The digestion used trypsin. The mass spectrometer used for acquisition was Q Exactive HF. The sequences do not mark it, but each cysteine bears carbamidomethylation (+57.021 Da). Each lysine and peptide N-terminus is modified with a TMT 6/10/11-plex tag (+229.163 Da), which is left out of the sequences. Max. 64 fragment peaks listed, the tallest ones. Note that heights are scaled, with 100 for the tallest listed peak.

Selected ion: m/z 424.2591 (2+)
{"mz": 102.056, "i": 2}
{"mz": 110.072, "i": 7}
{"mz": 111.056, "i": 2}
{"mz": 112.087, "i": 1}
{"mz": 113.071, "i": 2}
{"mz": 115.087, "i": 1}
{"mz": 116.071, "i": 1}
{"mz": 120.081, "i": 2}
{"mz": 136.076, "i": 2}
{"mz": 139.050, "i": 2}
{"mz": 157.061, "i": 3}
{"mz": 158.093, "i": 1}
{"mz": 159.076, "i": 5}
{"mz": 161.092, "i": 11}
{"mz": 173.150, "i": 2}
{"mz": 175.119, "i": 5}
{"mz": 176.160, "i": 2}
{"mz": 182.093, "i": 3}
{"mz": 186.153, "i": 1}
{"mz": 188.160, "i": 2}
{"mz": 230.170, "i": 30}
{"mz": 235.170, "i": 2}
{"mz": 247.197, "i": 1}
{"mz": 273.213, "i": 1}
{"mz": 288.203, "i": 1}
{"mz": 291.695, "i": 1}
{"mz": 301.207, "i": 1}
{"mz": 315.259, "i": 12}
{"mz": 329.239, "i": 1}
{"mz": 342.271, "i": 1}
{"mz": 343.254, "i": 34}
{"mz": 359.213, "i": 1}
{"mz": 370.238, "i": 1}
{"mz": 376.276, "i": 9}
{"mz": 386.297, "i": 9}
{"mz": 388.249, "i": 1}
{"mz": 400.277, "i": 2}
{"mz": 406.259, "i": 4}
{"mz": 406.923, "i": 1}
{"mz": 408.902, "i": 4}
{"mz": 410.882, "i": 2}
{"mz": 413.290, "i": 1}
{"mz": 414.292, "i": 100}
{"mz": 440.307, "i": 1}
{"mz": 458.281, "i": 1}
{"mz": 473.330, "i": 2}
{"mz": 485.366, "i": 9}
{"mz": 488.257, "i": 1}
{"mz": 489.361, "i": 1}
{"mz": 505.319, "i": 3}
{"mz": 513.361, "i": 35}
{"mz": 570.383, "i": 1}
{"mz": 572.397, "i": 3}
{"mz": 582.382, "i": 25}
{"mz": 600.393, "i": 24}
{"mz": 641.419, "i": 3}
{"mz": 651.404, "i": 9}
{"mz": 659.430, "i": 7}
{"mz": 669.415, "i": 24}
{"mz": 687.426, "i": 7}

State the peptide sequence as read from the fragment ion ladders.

Converting the precursor at m/z 424.2591 (2+) to neutral mass gives 846.504 Da.

The b ladder begins at 1.007 (a proton) and is read from the N-terminus:
b1 343.254: +342.247 = L/I with the terminal +229.16
b2 414.292: +71.038 = A
b3 513.361: +99.069 = V
b4 600.393: +87.032 = S
b5 687.426: +87.033 = S
From the last b ion to the whole peptide (MH+ - H2O): 142.07 = a mass that would fit A + A

Partial sequence: LAVSS<142.07>. Read L as L or I.

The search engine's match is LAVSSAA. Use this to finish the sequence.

142.07 = AA (calculated 142.074)
Total: 846.501 Da calculated, 846.504 Da from the precursor.

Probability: 0.90
Marked peaks:
159.076,int. SA
161.092,y2
230.170,tag ion
315.259,a1
343.254,b1
386.297,a2
414.292,b2
485.366,a3
513.361,b3
572.397,a4
582.382,b4-H2O
600.393,b4
659.430,a5
669.415,b5-H2O
687.426,b5